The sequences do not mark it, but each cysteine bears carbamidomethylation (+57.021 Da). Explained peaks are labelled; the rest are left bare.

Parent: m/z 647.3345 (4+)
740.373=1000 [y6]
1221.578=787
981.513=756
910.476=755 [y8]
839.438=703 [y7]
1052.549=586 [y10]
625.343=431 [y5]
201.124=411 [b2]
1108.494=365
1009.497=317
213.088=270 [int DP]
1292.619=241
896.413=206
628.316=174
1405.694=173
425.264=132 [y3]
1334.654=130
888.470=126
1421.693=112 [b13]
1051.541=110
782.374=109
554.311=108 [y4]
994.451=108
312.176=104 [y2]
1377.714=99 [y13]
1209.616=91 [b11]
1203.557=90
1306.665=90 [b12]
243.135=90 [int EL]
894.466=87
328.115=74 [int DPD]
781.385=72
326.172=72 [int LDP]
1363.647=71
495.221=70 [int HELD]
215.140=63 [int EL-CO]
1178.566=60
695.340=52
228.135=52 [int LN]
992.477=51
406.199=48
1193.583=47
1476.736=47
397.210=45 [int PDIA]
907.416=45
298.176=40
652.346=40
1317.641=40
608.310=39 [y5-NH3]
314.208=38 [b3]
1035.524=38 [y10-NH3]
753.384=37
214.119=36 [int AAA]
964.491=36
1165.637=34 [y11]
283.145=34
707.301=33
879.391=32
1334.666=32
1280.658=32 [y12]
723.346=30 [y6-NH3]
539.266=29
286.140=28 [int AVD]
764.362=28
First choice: SLLNSSLHELDPDIAAAVDAELHR 0.99
Modifications: none
Bonds covered: 13 of 23
Measured neutral mass: 2585.309 Da
Stretches of unproven order: S1-L2, N4-D11, H23-R24

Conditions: The sample analysed here came from Streptomyces rimosus subsp. rimosus. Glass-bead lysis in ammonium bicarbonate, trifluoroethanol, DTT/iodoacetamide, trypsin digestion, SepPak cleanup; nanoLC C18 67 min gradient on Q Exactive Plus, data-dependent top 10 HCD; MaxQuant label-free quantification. The sample: material: cells. Peptides were produced with trypsin as the protease. Multiply charged fragments may be listed at their singly charged m/z, since the data were charge-deconvoluted.